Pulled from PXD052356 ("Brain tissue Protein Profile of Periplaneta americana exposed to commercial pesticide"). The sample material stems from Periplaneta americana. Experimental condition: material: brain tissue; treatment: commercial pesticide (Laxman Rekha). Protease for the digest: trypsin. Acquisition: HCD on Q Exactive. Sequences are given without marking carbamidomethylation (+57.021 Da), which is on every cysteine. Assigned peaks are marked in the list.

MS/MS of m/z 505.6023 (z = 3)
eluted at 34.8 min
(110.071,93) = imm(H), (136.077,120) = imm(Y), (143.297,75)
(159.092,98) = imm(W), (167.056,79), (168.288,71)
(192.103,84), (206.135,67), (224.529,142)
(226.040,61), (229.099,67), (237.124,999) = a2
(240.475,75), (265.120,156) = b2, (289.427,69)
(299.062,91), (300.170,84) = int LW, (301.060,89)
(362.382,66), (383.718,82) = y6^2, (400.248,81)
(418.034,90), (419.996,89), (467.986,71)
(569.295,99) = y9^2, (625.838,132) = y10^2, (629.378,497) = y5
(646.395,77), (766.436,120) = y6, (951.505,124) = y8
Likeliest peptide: TYLWGQHPIRPF [90%]
PTMs: none
Theoretical neutral mass: 1513.7830 Da
Bond coverage: 5 of 11
Organism: Periplaneta americana
Neutral mass: 1513.785 Da
Cleavage: one end was not made by the enzyme
Order taken from the database: T1-Y2, G5-Q6, P8-F12